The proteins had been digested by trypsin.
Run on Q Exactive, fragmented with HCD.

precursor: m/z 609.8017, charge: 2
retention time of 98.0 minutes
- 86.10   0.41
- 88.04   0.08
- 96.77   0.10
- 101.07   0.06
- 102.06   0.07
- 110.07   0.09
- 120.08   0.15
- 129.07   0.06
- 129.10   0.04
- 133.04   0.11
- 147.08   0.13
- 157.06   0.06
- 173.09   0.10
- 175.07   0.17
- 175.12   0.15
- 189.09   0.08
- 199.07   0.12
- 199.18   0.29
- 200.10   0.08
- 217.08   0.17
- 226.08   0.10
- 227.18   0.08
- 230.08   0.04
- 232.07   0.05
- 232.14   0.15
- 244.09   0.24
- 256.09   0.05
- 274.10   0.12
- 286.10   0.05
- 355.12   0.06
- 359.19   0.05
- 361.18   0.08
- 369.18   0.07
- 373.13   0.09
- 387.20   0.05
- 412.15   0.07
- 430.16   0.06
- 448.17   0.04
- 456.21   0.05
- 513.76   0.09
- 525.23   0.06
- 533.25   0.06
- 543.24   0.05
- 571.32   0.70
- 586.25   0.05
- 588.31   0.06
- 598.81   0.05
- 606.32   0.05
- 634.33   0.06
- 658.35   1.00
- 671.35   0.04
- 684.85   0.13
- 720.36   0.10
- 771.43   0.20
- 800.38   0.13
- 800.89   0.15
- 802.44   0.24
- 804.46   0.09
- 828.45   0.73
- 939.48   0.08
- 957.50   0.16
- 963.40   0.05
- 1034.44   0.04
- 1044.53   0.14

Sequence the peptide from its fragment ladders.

The precursor at m/z 609.8017, charge 2+, has a neutral mass of 1217.589 Da.

y series from the C-terminal end, starting value H2O + H+ (19.018):
y1 175.12: +156.10 = R
y2 232.14: +57.02 = G
y3 361.18: +129.04 = E
y5 571.32: +210.14 = tentatively L/I + P, order unknown
y6 658.35: +87.03 = S
y7 771.43: +113.08 = L/I
y8 828.45: +57.02 = G
y9 957.50: +129.05 = E
y10 1044.53: +87.03 = S
Intact peptide (MH+) less the final y ion: 174.07 = a mass that would fit S + S

Reading from the N-terminal end, the b series starts at a proton (1.007):
b2 175.07: +174.06 = a mass that would fit S + S
b(n) 448.17: +273.10 = tentatively C(+57.02) + L/I, or S + W, order unknown

Result: <174.06>SEGLS<210.14>EGR, incomplete where a mass is shown. L = Leu or Ile.

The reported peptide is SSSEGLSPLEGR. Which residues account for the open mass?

SS accounts for the 174.06 gap (calc. 174.064).
PL accounts for the 210.14 gap (calc. 210.137).
Its calculated mass is 1217.589 Da, and the precursor gives 1217.589.

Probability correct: 99%
Fragment ions: 658.35 y6+, 828.45 y8+, 571.32 y5+, 86.10 imm(L/I), 244.09 b3-H2O+, 771.43 y7+, 175.07 b2+, 217.08 SE internal, 957.50 y9+, 232.14 y2+, 175.12 y1+, 1044.53 y10+, 147.08 a2+, 274.10 SEG internal, 199.07 SE-H2O internal, 373.13 b4-H2O+, 513.76 y10-H2O++, 361.18 y3+, 939.48 y9-H2O+, 189.09 SE-CO internal, 102.06 imm(E), 430.16 b5-H2O+, 157.06 b2-H2O+, 256.09 SEG-H2O internal, 543.24 b6-H2O+, 448.17 b5+